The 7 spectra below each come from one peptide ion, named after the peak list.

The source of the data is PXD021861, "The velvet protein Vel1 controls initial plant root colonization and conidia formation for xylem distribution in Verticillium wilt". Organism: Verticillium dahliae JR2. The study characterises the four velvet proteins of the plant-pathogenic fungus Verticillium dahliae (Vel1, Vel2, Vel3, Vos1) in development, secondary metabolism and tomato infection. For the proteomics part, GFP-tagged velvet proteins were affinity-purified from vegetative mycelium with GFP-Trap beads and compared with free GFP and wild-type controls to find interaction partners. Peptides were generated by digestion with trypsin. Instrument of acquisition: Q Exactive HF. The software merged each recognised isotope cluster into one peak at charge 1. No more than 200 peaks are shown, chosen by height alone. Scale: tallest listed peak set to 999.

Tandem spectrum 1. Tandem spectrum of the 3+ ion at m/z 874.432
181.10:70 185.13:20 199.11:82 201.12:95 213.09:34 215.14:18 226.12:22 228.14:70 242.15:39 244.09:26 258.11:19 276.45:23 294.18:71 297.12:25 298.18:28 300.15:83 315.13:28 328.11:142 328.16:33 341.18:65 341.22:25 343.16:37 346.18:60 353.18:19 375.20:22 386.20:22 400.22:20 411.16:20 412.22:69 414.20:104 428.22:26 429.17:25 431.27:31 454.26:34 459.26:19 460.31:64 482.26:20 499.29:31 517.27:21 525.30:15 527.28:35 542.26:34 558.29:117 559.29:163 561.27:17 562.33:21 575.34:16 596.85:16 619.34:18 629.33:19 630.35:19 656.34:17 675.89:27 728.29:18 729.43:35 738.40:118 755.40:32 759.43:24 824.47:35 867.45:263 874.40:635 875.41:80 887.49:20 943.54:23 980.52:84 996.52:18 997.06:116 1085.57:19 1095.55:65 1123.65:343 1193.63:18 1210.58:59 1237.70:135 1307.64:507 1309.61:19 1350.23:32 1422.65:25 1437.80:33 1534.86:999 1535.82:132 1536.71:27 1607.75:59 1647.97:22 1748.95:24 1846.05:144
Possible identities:
1) SLTGLATELQANDPDDIEYDSIIK | secure
Bond coverage: 12 of 23
Explained peaks:
* 460.31 = y(4)
* 575.34 = y(5)
* 738.40 = y(6)
* 867.45 = y(7)
* 980.52 = y(8)
* 1095.55 = y(9)
* 1210.58 = y(10)
* 1307.64 = y(11)
* 1422.65 = y(12)
* 1536.71 = y(13)
* 1607.75 = y(14)
* 201.12 = b(2)
* 1085.57 = b(11)
* 482.26 = y(8)-NH3²⁺
* 341.18 = b(4)-H2O
* 454.26 = b(5)-H2O
* 525.30 = b(6)-H2O
* 755.40 = b(8)-H2O
* 996.52 = b(10)-H2O
* 242.15 = int GLA
* 328.11 = int DPD
* 429.17 = int QAND

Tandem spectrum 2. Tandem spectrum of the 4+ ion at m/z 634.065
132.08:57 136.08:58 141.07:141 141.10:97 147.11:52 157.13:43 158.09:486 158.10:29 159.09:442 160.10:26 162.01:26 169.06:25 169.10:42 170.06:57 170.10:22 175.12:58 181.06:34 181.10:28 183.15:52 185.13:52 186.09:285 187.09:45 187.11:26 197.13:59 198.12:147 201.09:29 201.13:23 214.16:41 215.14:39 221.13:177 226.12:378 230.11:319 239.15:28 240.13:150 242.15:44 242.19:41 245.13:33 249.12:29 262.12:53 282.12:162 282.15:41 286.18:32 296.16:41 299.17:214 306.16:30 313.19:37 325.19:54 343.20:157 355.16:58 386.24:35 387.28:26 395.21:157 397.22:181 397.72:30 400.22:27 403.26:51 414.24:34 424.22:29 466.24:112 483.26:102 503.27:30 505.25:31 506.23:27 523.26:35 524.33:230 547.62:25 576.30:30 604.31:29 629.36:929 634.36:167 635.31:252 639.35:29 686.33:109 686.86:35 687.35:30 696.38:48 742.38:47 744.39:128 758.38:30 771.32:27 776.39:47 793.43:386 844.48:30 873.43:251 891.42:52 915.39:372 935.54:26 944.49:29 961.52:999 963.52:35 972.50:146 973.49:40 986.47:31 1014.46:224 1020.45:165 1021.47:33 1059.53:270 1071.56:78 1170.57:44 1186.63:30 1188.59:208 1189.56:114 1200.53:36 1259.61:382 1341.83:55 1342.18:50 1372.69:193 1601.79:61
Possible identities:
1) SGHLAGYGGDVWFPQPAPGDHVLR | secure
Bond coverage: 15 of 23
Explained peaks:
* 175.12 = y(1)
* 524.33 = y(4)
* 639.35 = y(5)
* 696.38 = y(6)
* 793.43 = y(7)
* 397.22 = y(7)²⁺
* 961.52 = y(9)
* 1186.63 = y(11)
* 282.12 = b(3)
* 395.21 = b(4)
* 466.24 = b(5)
* 523.26 = b(6)
* 686.33 = b(7)
* 915.39 = b(10)
* 1014.46 = b(11)
* 1200.53 = b(12)
* 158.09 = y(1)-NH3
* 776.39 = y(7)-NH3
* 424.22 = y(8)-NH3²⁺
* 944.49 = y(9)-NH3
* 1071.56 = y(10)-H2O
* 1601.79 = y(14)-NH3
* 505.25 = b(6)-H2O
* 986.47 = a(11)
* 226.12 = int APG
* 242.15 = int LAG
* 506.23 = int PGDHV
* 136.08 = immonium Y
* 159.09 = immonium W
* 160.10 = immonium W isotope

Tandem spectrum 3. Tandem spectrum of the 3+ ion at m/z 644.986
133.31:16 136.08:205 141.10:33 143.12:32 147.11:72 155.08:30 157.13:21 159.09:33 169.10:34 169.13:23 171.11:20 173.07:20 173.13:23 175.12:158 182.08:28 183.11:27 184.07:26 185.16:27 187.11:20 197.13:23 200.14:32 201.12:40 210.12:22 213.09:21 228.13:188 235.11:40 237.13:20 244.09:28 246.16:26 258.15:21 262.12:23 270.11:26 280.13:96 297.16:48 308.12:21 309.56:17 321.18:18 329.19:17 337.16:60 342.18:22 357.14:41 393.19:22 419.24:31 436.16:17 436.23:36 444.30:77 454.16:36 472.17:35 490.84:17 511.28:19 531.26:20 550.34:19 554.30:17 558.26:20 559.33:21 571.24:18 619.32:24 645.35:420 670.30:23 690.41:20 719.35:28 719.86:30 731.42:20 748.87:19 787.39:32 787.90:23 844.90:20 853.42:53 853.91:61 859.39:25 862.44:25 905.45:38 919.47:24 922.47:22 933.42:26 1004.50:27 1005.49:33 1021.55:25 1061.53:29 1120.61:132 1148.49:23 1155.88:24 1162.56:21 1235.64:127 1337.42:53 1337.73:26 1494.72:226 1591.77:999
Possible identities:
1) GGINPGSDDVVFSEDLRR | secure
Bond coverage: 11 of 17
Organism: Verticillium dahliae
Explained peaks:
* 175.12 = y(1)
* 444.30 = y(3)
* 559.33 = y(4)
* 922.47 = y(7)
* 1021.55 = y(8)
* 511.28 = y(8)²⁺
* 1120.61 = y(9)
* 1235.64 = y(10)
* 719.35 = y(12)²⁺
* 1494.72 = y(13)
* 1591.77 = y(14)
* 853.42 = y(15)²⁺
* 228.13 = b(3)
* 342.18 = b(4)
* 905.45 = y(7)-NH3
* 1004.50 = y(8)-NH3
* 787.39 = y(14)-H2O²⁺
* 844.90 = y(15)-NH3²⁺
* 210.12 = b(3)-H2O
* 200.14 = a(3)
* 143.12 = int GI-CO
* 155.08 = int PG
* 171.11 = int GI
* 235.11 = int FS
* 357.14 = int PGSD
* 719.86 = y(12)²⁺ isotope
* 787.90 = y(14)-H2O²⁺ isotope

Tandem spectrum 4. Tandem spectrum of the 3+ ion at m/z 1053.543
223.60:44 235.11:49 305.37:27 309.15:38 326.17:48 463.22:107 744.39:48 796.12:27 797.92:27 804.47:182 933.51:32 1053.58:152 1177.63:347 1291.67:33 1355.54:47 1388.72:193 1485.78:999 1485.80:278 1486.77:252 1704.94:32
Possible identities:
1) SFLDIGPVLGSDFPVEPPNPFEGIFAAVAR | probable
Bond coverage: 8 of 29
Explained peaks:
* 804.47 = y(8)
* 933.51 = y(9)
* 1177.63 = y(11)
* 1291.67 = y(12)
* 1388.72 = y(13)
* 1485.78 = y(14)
* 235.11 = b(2)
* 463.22 = b(4)
* 309.15 = int PPN
* 326.17 = int PVE

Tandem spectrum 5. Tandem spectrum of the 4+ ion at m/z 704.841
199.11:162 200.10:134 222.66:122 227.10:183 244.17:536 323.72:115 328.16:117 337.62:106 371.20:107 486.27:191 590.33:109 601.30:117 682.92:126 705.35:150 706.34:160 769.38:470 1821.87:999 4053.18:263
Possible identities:
1) AQQKPSEPEPVARPAAADDEQDNQPK | probable
Bond coverage: 7 of 25
Explained peaks:
* 244.17 = y(2)
* 486.27 = y(4)
* 601.30 = y(5)
* 1821.87 = y(17)
* 200.10 = b(2)
* 328.16 = b(3)
* 769.38 = b(7)
* 199.11 = int EP-CO
* 227.10 = int EP

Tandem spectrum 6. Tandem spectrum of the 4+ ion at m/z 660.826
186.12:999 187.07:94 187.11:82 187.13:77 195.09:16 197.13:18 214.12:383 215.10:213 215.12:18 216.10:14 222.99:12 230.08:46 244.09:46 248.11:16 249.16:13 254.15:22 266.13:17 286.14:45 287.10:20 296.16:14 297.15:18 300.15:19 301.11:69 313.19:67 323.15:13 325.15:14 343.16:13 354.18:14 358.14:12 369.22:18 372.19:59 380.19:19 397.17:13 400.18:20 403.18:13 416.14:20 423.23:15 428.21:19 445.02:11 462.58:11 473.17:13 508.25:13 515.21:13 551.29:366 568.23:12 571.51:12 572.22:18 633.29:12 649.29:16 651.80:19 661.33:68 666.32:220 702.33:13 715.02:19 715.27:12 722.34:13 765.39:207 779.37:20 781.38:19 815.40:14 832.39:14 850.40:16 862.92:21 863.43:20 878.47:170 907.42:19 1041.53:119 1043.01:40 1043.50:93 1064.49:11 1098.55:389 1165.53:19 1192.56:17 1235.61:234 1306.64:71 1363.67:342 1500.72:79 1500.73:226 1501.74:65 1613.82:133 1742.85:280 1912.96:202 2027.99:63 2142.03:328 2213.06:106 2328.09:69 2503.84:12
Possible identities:
1) NVVDAGGDGIEIHGAHGYLVDQFTR | secure
Bond coverage: 20 of 24
Explained peaks:
* 423.23 = y(3)
* 551.29 = y(4)
* 666.32 = y(5)
* 765.39 = y(6)
* 878.47 = y(7)
* 1041.53 = y(8)
* 1098.55 = y(9)
* 1235.61 = y(10)
* 1306.64 = y(11)
* 1363.67 = y(12)
* 1500.73 = y(13)
* 1613.82 = y(14)
* 1742.85 = y(15)
* 1912.96 = y(17)
* 2027.99 = y(18)
* 1043.01 = y(19)²⁺
* 2142.03 = y(20)
* 2213.06 = y(21)
* 2328.09 = y(22)
* 214.12 = b(2)
* 313.19 = b(3)
* 428.21 = b(4)
* 649.29 = y(5)-NH3
* 325.15 = y(5)-NH3²⁺
* 862.92 = y(15)-H2O²⁺
* 296.16 = b(3)-NH3
* 186.12 = a(2)
* 187.07 = int DA
* 187.11 = int VD-CO
* 195.09 = int HG
* 215.10 = int VD
* 230.08 = int GGD
* 244.09 = int DQ
* 266.13 = int HGA
* 286.14 = int VDA
* 287.10 = int GGDG
* 300.15 = int GIE
* 301.11 = int DAGG
* 380.19 = int EIH
* 403.18 = int HGAH
* 187.13 = a(2) isotope
* 215.12 = b(2) isotope
* 216.10 = int VD isotope
* 863.43 = y(15)-H2O²⁺ isotope
* 1501.74 = y(13) isotope

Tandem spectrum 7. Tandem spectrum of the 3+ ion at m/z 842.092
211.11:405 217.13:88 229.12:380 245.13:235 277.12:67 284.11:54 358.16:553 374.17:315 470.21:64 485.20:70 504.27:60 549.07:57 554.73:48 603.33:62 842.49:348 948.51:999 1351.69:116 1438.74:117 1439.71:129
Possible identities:
1) [Acetyl]-SVEIEPFELSFQQPFTVEISR | probable
Bond coverage: 7 of 20
Explained peaks:
* 504.27 = y(4)
* 603.33 = y(5)
* 948.51 = y(8)
* 1351.69 = y(11)
* 1438.74 = y(12)
* 229.12 = b(2)
* 358.16 = b(3)
* 245.13 = y(2)-NH3
* 211.11 = b(2)-H2O
* 277.12 = int FE
* 374.17 = int EPF